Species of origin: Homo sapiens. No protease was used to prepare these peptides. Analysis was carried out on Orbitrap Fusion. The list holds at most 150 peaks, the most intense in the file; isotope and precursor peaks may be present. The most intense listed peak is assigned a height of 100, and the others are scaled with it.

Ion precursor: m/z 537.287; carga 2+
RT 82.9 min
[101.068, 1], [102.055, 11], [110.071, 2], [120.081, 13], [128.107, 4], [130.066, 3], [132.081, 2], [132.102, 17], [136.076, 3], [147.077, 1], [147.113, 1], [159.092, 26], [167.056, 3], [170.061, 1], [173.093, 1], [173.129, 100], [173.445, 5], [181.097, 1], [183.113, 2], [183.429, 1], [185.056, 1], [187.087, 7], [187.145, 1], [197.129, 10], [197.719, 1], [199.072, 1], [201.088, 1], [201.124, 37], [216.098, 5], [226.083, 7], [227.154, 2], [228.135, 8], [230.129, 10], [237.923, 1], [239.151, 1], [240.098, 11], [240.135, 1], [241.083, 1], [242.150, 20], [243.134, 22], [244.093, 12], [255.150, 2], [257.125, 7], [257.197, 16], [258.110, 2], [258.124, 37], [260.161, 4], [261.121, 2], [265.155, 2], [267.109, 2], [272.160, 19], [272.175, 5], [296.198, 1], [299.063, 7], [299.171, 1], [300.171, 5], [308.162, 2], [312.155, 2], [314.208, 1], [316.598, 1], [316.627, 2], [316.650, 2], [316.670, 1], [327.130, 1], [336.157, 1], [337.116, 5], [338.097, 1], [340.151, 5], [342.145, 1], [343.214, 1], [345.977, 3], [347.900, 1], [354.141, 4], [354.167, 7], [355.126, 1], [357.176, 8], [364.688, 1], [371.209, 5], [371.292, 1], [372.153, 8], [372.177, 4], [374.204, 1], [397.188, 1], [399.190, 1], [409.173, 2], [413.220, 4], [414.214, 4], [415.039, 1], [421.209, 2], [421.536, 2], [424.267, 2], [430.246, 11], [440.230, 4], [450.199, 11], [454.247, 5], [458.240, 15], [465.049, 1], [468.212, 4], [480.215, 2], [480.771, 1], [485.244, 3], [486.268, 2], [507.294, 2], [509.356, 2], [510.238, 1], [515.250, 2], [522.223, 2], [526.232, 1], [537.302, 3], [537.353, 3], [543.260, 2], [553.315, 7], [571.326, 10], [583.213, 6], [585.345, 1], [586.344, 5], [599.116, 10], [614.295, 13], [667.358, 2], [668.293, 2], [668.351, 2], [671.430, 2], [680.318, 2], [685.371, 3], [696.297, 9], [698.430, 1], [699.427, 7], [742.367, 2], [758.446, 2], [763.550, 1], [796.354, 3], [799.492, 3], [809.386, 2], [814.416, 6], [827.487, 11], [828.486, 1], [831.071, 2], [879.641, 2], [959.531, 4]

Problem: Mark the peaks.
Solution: 132.102 y1 +L | 260.161 y2 +Q | 201.124 b2 +TV | 272.160 b3 +A | 458.240 b4 +W | 571.326 b5 +L | 685.371 b6 +N | 814.416 b7 +E | 242.150 y2-H2O | 243.134 y2-NH3 | 372.177 y3-NH3 | 183.113 b2-H2O | 440.230 b4-H2O | 553.315 b5-H2O | 667.358 b6-H2O | 668.351 b6-NH3 | 173.129 a2 | 430.246 a4 | 354.141 NEQ-H2O internal | 357.176 LNE internal | 371.209 AWL internal | 372.153 NEQ internal | 414.214 WLN internal | 543.260 WLNE internal | 102.055 imm. E | 159.092 imm. W

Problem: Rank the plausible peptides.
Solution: TVAWLNEQL (high)

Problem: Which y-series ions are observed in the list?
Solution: y1 and y2.

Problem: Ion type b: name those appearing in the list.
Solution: b2, b3, b4, b5, b6 and b7.

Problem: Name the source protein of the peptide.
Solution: Dual specificity protein phosphatase 6 (DUSP6, Q16828), residues 19 to 27.

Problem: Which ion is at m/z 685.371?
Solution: The peak at m/z 685.371 is b6: the first 6 residues (TVAWLN), charge 1+.